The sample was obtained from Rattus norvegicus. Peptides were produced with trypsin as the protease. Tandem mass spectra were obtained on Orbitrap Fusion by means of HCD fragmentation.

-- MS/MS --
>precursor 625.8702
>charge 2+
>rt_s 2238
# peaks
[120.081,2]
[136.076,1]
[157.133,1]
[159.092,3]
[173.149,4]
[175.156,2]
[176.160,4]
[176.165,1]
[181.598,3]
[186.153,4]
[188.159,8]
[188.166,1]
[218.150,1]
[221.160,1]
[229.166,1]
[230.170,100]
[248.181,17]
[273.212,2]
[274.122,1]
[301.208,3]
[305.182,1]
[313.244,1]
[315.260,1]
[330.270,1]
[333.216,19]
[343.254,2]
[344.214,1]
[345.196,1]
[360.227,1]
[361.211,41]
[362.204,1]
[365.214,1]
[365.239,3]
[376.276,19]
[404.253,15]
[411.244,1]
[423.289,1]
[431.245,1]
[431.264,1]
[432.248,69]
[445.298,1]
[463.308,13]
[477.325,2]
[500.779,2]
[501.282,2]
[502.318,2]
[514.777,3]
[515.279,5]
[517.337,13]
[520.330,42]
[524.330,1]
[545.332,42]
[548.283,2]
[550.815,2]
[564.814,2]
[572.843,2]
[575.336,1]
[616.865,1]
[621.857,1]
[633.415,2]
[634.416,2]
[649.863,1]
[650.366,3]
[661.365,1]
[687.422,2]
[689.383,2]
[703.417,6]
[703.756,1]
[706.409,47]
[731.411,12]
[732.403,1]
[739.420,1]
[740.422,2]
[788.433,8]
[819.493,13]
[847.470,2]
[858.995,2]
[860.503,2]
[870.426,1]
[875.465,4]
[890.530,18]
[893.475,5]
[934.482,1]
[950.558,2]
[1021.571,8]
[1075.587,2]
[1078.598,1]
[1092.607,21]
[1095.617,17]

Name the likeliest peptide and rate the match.
[TMT6plex]-MAIWGSK[TMT6plex]
Assignment confidence: 0.99
Runners-up: n/a

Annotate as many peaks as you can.
230.17 intact tag, 432.25 b(2)+, 706.41 y(4)+, 520.33 y(3)+, 545.33 b(3)+, 361.21 b(1)+, 376.28 y(1)+, 333.22 a(1)+, 890.53 y(6)+, 404.25 a(2)+, 463.31 y(2)+, 819.49 y(5)+, 517.34 a(3)+, 731.41 b(4)+, 788.43 b(5)+, 703.42 a(4)+, 875.47 b(6)+, 159.09 immonium W, 847.47 a(6)+, 689.38 y(4)-NH3+, 502.32 y(3)-H2O+, 616.87 prec-H2O++, 345.20 y(4)-NH3++, 445.30 y(2)-H2O+

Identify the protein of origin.
Glutathione S-transferase Mu 7 (Gstm7, P08009), residues 212 to 218; number of other genes with the same peptide: 1.